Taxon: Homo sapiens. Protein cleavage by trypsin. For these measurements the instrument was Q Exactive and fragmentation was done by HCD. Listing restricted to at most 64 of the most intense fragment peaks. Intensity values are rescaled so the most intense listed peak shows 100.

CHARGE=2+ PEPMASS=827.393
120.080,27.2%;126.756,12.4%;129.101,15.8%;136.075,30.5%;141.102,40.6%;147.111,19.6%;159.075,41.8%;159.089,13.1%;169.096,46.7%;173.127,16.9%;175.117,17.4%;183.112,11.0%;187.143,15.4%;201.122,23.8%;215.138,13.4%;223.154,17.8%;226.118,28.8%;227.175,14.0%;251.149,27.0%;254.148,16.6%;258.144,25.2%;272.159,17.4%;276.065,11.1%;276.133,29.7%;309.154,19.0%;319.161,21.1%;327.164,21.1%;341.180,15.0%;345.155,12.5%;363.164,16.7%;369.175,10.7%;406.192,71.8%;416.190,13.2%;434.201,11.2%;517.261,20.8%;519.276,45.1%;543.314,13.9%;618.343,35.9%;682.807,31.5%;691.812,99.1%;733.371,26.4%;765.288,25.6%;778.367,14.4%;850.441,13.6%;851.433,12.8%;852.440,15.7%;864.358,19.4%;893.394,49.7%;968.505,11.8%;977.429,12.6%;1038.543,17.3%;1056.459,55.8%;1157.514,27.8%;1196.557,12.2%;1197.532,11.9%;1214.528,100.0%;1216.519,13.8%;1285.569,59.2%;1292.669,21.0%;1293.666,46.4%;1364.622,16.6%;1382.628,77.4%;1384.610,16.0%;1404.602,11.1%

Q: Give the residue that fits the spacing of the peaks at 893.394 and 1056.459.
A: Gap of 163.065 observed, consistent with residue mass 163.063 for tyrosine (Y).

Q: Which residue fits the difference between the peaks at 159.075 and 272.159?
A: The observed gap, 113.084, agrees with the residue mass of leucine or isoleucine (L/I), 113.084.

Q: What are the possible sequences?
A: TGLPAGTYC[+57.0215]DVISGDK (0.99)

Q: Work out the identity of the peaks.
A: 129.101 (y(1)-H2O), 136.075 (Imm-Y), 141.102 (internal PA-CO), 147.111 (y(1)), 159.075 (b(2)), 169.096 (internal PA), 173.127 (internal IS-CO), 183.112 (internal IS-H2O), 201.122 (internal IS), 226.118 (internal PAG), 254.148 (b(3)-H2O), 258.144 (internal ISG), 272.159 (b(3)), 276.065 (internal C[+57.0215]D), 319.161 (y(3)), 327.164 (internal PAGT), 406.192 (y(4)), 519.276 (y(5)), 618.343 (y(6)), 682.807 (y(13)-H2O++), 691.812 (y(13)++), 733.371 (y(7)), 893.394 (y(8)), 1056.459 (y(9)), 1157.514 (y(10)), 1214.528 (y(11)), 1285.569 (y(12)), 1364.622 (y(13)-H2O), 1382.628 (y(13))

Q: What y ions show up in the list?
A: y1, y3, y4, y5, y6, y7, y8, y9, y10, y11, y12 and y13.